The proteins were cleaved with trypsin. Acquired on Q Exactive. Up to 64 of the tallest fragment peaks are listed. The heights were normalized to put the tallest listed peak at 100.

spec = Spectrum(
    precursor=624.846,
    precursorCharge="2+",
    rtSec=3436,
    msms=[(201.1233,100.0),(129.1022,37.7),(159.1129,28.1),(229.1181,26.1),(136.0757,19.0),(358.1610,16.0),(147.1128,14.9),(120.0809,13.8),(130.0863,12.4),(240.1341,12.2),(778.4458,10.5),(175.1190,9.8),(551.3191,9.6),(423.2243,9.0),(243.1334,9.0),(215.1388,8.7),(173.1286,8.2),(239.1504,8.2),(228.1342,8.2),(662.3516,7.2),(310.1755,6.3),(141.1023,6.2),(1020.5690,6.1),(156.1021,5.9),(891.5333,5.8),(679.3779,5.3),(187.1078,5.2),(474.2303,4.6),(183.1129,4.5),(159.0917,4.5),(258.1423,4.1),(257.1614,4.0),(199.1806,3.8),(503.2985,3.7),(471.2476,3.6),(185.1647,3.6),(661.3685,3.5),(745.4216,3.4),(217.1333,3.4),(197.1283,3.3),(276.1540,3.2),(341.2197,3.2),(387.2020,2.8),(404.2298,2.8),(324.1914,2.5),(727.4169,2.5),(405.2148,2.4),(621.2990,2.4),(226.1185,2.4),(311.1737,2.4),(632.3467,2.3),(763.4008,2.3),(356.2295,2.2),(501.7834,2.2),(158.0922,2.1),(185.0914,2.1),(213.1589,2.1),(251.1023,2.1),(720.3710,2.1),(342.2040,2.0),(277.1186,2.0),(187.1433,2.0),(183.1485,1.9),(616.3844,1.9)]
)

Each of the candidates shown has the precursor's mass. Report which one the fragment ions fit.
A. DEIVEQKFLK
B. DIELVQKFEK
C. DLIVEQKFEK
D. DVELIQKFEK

Answer: B (DIELVQKFEK). Matched b and y ions per candidate: 3 for A, 11 for B, 8 for C and 5 for D.

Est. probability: 99%
Ions assigned:
201.1233 → a2
129.1022 → y1-18
229.1181 → b2
358.1610 → b3
147.1128 → y1
120.0809 → imm(F)
130.0863 → y1-17
778.4458 → y6
551.3191 → y4
423.2243 → y3
243.1334 → int(IE)
215.1388 → int(IE-28)
228.1342 → int(VQ)
662.3516 → y5-17
1020.5690 → y8
891.5333 → y7
679.3779 → y5
258.1423 → y2-18
257.1614 → int(QK)
503.2985 → int(VQKF)
471.2476 → b4
185.1647 → int(LV-28)
661.3685 → y5-18
276.1540 → y2
341.2197 → int(LVQ)
404.2298 → int(QKF)
324.1914 → int(ELV-18)
405.2148 → y3-18
356.2295 → int(VQK)
501.7834 → y8-18(2+)
213.1589 → int(LV)
342.2040 → int(ELV)
277.1186 → int(FE)